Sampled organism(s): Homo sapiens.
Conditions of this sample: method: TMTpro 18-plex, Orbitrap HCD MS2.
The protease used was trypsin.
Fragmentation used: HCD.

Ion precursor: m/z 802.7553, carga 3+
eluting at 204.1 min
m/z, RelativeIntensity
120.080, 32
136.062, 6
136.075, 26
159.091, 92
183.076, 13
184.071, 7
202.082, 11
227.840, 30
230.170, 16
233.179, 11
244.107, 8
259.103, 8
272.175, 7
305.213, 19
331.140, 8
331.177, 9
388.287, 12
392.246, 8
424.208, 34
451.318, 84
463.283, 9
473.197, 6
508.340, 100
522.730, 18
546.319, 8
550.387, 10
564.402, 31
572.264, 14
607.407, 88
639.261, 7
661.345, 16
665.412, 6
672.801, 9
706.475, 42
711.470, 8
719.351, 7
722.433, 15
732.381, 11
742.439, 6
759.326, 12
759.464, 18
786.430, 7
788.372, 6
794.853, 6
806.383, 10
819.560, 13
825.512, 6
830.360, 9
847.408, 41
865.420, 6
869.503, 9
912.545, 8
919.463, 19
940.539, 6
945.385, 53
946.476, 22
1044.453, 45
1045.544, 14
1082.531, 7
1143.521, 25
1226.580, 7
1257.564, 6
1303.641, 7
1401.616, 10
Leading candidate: [+304.2071]-SAT[+79.9663]DADVVNSGWLVVGK[+304.2071] [0.98]
Modified residues: a TMTpro tag on the N-terminus, phosphorylation on T3 and a TMTpro tag on K17
Molecular formula: C91[13C]14H171N22[15N]4O35P
Backbone bonds with an ion: 14 of 16
Source protein: Golgi-specific brefeldin A-resistance guanine nucleotide exchange factor 1 (GBF1, Q92538)
Position in protein: 1336-1352
Species: Homo sapiens
Neutral mass: 2405.244 Da
Order not fixed by the main ion series: T3-D4, S10-G11
Fragment annotation:
ion	m/z
y1	451.32
y2	508.34
y3	607.41
y4	706.48
y5	819.56
b1	392.25
b2	463.28
b4	759.33
b5	830.36
b6	945.39
b7	1044.45
b8	1143.52
b9	1257.56
b11	1401.62
y11-H2O 2+	722.43
b3-H3PO4	546.32
b4-H3PO4	661.35
b5-H3PO4	732.38
b6-H3PO4	847.41
b7-H3PO4	946.48
b8-H3PO4	1045.54
b11-H3PO4	1303.64
internal-NS-H2O	184.07
internal-NS	202.08
internal-GW	244.11
internal-NSG	259.10
internal-SGW	331.14
W immonium	159.09
intact tag	305.21